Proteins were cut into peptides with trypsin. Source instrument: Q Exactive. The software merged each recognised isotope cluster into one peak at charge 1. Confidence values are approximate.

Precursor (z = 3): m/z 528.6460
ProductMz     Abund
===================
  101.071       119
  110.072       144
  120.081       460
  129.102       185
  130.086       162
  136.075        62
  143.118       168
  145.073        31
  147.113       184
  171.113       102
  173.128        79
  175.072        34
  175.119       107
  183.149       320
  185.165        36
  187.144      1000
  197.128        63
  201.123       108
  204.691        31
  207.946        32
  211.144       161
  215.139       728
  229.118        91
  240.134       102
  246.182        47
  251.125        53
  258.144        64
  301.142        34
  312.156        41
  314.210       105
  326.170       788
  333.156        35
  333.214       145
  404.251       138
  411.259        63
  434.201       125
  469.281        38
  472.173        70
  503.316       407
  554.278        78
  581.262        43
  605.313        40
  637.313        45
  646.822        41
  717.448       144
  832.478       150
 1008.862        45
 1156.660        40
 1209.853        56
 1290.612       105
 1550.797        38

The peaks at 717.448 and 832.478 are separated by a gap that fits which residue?
The observed gap, 115.030, agrees with the residue mass of aspartate (D), 115.027.

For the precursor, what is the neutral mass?
Using (m/z − 1.00728) × 3, the mass is 1582.916 Da.

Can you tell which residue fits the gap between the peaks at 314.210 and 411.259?
Gap: 97.049 | Match: proline (P) | Residue mass: 97.053

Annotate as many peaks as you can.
{"a(2)": 187.144, "int PLD": 326.170, "b(2)": 215.139, "y(5)": 503.316, "int PL-CO": 183.149, "y(1)-H2O": 129.102, "y(1)": 147.113, "int VA-CO": 143.118, "y(1)-NH3": 130.086, "int PL": 211.144, "y(8)": 832.478, "y(3)": 333.214, "y(7)": 717.448, "y(4)": 404.251, "int LD-CO": 201.123, "b(3)": 314.210, "int VA": 171.113, "int VAS-H2O": 240.134, "int LD": 229.118, "int PLDID": 554.278, "int VAS": 258.144, "b(2)-H2O": 197.128, "b(4)": 411.259, "y(2)": 246.182, "y(11)-NH3": 1156.660}

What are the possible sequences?
TLVPLDIDTIVASVK
How sure: confident, 99%